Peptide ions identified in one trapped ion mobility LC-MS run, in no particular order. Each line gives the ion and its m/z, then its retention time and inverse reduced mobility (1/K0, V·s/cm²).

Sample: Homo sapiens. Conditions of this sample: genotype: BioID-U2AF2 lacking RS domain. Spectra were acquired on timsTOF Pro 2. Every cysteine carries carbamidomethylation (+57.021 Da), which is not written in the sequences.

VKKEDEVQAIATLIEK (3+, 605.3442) RT 67.1 min; 1/K0 = 0.851
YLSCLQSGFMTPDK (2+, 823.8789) RT 68.8 min; 1/K0 = 1.106
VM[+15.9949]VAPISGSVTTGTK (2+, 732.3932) RT 51.9 min; 1/K0 = 1.016
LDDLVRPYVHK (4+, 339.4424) RT 45.5 min; 1/K0 = 0.727
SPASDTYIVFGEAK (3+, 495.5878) RT 64.8 min; 1/K0 = 0.812
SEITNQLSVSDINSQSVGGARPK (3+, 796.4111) RT 59.0 min; 1/K0 = 1.013
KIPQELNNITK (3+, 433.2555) RT 43.7 min; 1/K0 = 0.720
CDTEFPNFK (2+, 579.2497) RT 56.3 min; 1/K0 = 0.898
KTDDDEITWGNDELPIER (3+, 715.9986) RT 70.6 min; 1/K0 = 0.893
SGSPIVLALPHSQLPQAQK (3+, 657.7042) RT 68.7 min; 1/K0 = 0.872
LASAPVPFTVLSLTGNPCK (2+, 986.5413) RT 91.2 min; 1/K0 = 1.180
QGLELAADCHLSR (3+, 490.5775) RT 50.2 min; 1/K0 = 0.839
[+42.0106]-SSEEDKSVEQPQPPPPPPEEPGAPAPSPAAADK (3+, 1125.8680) RT 58.7 min; 1/K0 = 1.109
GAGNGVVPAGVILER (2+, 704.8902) RT 69.8 min; 1/K0 = 1.015
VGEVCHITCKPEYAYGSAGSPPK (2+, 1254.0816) RT 46.1 min; 1/K0 = 1.319
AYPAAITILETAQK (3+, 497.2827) RT 76.8 min; 1/K0 = 0.854
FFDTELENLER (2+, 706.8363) RT 76.2 min; 1/K0 = 0.988
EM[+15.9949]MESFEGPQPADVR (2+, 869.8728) RT 56.1 min; 1/K0 = 1.107
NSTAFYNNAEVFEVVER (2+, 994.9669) RT 79.7 min; 1/K0 = 1.189
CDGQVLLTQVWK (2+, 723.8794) RT 75.3 min; 1/K0 = 1.003
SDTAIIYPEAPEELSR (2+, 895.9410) RT 69.5 min; 1/K0 = 1.086
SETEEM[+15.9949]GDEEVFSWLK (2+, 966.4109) RT 83.2 min; 1/K0 = 1.154
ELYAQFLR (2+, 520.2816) RT 66.6 min; 1/K0 = 0.891
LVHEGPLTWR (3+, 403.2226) RT 52.2 min; 1/K0 = 0.752
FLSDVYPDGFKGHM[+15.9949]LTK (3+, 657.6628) RT 60.0 min; 1/K0 = 0.919
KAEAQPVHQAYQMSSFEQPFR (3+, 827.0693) RT 58.7 min; 1/K0 = 0.979
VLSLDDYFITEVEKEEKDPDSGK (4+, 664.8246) RT 84.2 min; 1/K0 = 0.918
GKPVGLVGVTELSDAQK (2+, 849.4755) RT 58.1 min; 1/K0 = 1.110
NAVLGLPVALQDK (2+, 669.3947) RT 75.8 min; 1/K0 = 0.988
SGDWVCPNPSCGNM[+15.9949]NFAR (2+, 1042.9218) RT 57.8 min; 1/K0 = 1.193
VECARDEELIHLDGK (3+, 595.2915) RT 48.5 min; 1/K0 = 0.892
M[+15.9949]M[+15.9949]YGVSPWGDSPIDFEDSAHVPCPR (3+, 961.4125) RT 80.7 min; 1/K0 = 0.998
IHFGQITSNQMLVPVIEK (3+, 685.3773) RT 79.6 min; 1/K0 = 0.942
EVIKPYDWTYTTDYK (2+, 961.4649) RT 66.1 min; 1/K0 = 1.170
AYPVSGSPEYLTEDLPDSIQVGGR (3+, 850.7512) RT 84.4 min; 1/K0 = 0.984
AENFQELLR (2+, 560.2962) RT 63.1 min; 1/K0 = 0.924
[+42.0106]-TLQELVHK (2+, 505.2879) RT 59.6 min; 1/K0 = 0.853
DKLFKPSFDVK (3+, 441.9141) RT 53.1 min; 1/K0 = 0.809
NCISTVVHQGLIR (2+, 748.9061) RT 56.6 min; 1/K0 = 1.108
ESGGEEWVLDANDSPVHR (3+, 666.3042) RT 61.4 min; 1/K0 = 0.925